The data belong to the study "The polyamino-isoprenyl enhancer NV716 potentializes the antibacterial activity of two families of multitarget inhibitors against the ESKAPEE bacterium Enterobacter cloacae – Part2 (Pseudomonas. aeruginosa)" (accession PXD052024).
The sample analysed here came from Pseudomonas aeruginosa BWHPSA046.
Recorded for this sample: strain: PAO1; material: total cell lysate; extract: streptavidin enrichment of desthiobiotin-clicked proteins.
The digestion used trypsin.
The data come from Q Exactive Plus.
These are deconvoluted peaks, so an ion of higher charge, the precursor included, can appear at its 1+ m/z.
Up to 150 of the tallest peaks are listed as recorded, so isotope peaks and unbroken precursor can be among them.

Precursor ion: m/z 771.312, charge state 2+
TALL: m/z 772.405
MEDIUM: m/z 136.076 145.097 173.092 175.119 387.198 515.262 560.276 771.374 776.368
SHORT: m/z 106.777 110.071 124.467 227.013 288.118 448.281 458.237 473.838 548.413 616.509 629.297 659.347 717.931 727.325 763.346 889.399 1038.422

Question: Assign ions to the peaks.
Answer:
* 145.10 = a2
* 173.09 = b2
* 175.12 = y1
* 288.12 = b3
* 387.20 = y3
* 458.24 = y4
* 515.26 = y5
* 629.30 = y6
* 776.37 = y7
* 1038.42 = y9

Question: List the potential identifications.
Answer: TADDTDM[Oxidation]FNGAPDR (99%)

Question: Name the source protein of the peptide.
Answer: DUF1329 domain-containing protein (CAZ10_03605, A0A072ZRG5), residues 285 to 298; the same sequence is also encoded elsewhere (other genes: 3).

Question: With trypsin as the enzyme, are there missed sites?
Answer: No, none.

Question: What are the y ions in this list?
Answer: y1, y3, y4, y5, y6, y7 and y9.